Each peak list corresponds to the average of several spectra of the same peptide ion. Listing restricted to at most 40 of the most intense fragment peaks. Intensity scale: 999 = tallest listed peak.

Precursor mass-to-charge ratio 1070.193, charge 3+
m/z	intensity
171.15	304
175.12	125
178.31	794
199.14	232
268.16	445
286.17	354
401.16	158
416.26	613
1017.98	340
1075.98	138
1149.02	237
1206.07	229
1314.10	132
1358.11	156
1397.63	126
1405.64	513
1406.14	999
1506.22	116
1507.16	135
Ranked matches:
1) VVSLPSTDIFDAQDEEYRESVLPSN[Deamidated]VAAR	90%
Modifications: deamidation on N25; Calculated mass: 3207.5572 Da; Matched intensity: 70%; Bonds covered: 7 of 28; From protein: Transketolase 2 (tktB, P33570); Residues: 579-607; Species: Escherichia coli
Interpreted peaks:
* 171.15 = a2
* 175.12 = y1
* 199.14 = b2
* 268.16 = b3-18
* 286.17 = b3
* 401.16 = PSTD internal
* 416.26 = y4
* 1017.98 = y18^2+
* 1149.02 = y20^2+
* 1405.64 = y25^2+
* 1406.14 = y25^2+ M+1

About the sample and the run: Sample from Escherichia coli. Fragmentation used: HCD.